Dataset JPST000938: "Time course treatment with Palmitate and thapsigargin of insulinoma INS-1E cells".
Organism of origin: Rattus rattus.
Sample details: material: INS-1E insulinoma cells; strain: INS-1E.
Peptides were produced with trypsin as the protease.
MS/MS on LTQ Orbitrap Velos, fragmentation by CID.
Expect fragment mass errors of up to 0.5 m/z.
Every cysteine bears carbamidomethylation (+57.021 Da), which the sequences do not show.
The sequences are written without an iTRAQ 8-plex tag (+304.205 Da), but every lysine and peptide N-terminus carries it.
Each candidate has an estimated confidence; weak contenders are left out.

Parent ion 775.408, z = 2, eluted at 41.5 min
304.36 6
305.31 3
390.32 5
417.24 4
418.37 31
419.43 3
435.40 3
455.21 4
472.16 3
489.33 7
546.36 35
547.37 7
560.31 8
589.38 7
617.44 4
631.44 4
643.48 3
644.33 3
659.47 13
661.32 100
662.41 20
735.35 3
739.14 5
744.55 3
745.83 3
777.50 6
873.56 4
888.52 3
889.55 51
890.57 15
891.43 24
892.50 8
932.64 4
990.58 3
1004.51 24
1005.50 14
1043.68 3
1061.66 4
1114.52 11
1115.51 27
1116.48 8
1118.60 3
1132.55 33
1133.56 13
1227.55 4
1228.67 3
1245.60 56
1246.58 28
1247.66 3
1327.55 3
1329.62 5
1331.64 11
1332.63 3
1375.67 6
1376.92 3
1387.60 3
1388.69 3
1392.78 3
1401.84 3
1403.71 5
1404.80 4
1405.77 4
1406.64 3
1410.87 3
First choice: no reliable match